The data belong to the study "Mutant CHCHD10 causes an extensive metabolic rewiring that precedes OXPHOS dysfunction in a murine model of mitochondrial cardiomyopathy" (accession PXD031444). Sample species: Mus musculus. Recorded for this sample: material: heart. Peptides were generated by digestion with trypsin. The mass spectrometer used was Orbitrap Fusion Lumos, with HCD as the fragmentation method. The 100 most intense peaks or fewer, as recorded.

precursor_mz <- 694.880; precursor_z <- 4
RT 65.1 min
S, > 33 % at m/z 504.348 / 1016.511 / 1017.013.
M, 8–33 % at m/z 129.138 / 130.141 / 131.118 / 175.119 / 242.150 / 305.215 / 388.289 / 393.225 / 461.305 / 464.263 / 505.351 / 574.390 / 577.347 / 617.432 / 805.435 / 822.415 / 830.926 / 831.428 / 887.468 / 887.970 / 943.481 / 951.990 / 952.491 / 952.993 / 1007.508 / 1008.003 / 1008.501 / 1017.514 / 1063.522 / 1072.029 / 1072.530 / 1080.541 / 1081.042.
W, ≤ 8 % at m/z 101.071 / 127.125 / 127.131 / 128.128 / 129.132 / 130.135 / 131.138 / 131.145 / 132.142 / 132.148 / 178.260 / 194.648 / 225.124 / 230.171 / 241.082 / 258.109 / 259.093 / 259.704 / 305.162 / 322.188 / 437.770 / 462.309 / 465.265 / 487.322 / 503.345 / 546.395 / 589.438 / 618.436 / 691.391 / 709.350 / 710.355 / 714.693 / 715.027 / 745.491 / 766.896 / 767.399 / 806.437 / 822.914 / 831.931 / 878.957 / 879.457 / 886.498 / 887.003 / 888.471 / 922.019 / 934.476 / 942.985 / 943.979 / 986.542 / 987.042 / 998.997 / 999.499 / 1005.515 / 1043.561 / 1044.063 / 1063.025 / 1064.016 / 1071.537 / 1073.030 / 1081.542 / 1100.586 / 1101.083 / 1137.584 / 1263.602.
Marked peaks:
| m/z | ion |
|---|---|
| 175.119 | y1 |
| 322.188 | y2 |
| 393.225 | y3 |
| 464.263 | y4 |
| 577.347 | y5 |
| 691.391 | y6 |
| 805.435 | y7 |
| 934.476 | y8 |
| 1005.515 | y9 |
| 1263.602 | y11 |
| 710.355 | y12++ |
| 766.896 | y13++ |
| 830.926 | y14++ |
| 887.468 | y15++ |
| 951.990 | y16++ |
| 1016.511 | y17++ |
| 1080.541 | y18++ |
| 504.348 | b2 |
| 617.432 | b3 |
| 745.491 | b4 |
| 437.770 | b5++ |
| 886.498 | b12++ |
| 922.019 | b13++ |
| 986.542 | b14++ |
| 1043.561 | b15++ |
| 1100.586 | b16++ |
| 305.162 | y2-NH3 |
| 822.415 | y14-NH3++ |
| 878.957 | y15-NH3++ |
| 942.985 | y16-H2O++ |
| 943.481 | y16-NH3++ |
| 1007.508 | y17-H2O++ |
| 1008.003 | y17-NH3++ |
| 1071.537 | y18-H2O++ |
| 1072.029 | y18-NH3++ |
| 487.322 | b2-NH3 |
| 589.438 | a3 |
| 241.082 | internal EE-H2O |
| 242.150 | internal LQ |
| 258.109 | internal QE |
| 259.093 | internal EE |
| 546.395 | internal K[TMTpro]L |
| 101.071 | immonium Q |
| 305.215 | cleaved tag |
| 127.125 | reporter ion |
| 127.131 | reporter ion |
| 128.128 | reporter ion |
| 129.132 | reporter ion |
| 129.138 | reporter ion |
| 130.135 | reporter ion |
| 130.141 | reporter ion |
| 131.138 | reporter ion |
| 131.145 | reporter ion |
| 132.142 | reporter ion |
| 132.148 | reporter ion |
| 465.265 | y4 M+1 |
| 505.351 | b2 M+1 |
| 618.436 | b3 M+1 |
| 767.399 | y13++ M+1 |
| 806.437 | y7 M+1 |
| 822.914 | y14-NH3++ M+1 |
| 831.428 | y14++ M+1 |
| 831.931 | y14++ M+2 |
| 879.457 | y15-NH3++ M+1 |
| 887.003 | b12++ M+1 |
| 887.970 | y15++ M+1 |
| 888.471 | y15++ M+2 |
| 943.979 | y16-NH3++ M+1 |
| 952.491 | y16++ M+1 |
| 952.993 | y16++ M+2 |
| 987.042 | b14++ M+1 |
| 1008.501 | y17-NH3++ M+1 |
| 1017.013 | y17++ M+1 |
| 1017.514 | y17++ M+2 |
| 1044.063 | b15++ M+1 |
| 1072.530 | y18-NH3++ M+1 |
| 1073.030 | y18-NH3++ M+2 |
| 1081.042 | y18++ M+1 |
| 1081.542 | y18++ M+2 |
| 1101.083 | b16++ M+1 |
ID: AK[TMTpro]LQEEIQLREEAENNLAAFR 99%
PTMs: a TMTpro tag on K2; Chemical formula: C114[13C]7H199N33[15N]2O39; Bond coverage: 18 of 20; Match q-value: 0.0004; Protein match: Desmin (Des, P31001); Residues: 191-211; Species: Mus musculus